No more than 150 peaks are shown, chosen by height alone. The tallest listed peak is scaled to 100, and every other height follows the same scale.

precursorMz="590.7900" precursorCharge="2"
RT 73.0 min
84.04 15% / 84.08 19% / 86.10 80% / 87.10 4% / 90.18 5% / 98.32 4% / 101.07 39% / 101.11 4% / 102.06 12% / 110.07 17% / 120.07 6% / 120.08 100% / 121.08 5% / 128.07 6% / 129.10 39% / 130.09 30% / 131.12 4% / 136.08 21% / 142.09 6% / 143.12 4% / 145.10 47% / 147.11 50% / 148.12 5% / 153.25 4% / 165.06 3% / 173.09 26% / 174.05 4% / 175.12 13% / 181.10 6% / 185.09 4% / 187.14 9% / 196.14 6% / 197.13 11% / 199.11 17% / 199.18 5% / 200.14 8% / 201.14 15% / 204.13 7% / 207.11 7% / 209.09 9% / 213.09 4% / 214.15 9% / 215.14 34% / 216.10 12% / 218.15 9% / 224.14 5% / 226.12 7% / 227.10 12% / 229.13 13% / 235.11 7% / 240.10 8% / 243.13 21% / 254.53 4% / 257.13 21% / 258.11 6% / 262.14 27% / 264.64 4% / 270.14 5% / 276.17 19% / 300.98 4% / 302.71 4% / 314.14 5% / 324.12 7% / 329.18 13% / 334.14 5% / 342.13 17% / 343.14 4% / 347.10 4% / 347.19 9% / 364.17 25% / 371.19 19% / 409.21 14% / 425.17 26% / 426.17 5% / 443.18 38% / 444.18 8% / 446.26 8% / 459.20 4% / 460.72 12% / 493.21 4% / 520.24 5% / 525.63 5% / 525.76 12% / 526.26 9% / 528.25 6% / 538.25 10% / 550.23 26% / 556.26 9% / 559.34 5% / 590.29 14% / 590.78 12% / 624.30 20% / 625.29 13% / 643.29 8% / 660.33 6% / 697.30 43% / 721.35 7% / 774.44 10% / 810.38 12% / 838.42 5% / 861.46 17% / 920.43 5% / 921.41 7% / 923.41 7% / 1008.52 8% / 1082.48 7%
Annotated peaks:
| m/z | ion |
|---|---|
| 120.08 | imm F |
| 86.10 | imm L/I |
| 147.11 | y1 |
| 697.30 | y6 |
| 101.07 | imm Q |
| 129.10 | y1-H2O |
| 215.14 | a2 |
| 130.09 | y1-NH3 |
| 550.23 | y5 |
| 364.17 | y3 |
| 243.13 | b2 |
| 371.19 | b3 |
| 84.08 | imm K-NH3 |
| 84.04 | imm E-H2O |
| 810.38 | y7 |
| 460.72 | y8-H2O++ |
| 102.06 | imm E |
| 921.41 | y8-NH3 |
| 204.13 | y2 |
| 920.43 | y8-H2O |
| 148.12 | y1 isotope |
| 121.08 | imm F isotope |
| 334.14 | FGE internal |
| 347.10 | GEC[Carbamidomethyl] internal |
| 87.10 | imm L/I isotope |
| 493.21 | y4 |
| 101.11 | imm K |
Rank 1: LEQIFGEC[Carbamidomethyl]GK (firm)
Monoisotopic mass: 1179.5594 Da; Share of listed intensity explained: 44%; Backbone bonds with an ion: 8 of 9; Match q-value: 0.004; Organism: Caenorhabditis elegans; Measured neutral mass: 1179.565 Da; Order not shown by the fragments: L1-E2

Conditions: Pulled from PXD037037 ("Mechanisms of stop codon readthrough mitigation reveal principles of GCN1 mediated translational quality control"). Organisms in this study: Caenorhabditis elegans and Homo sapiens. Proteins were digested with trypsin. Fragmentation: HCD; instrument: Q Exactive HF.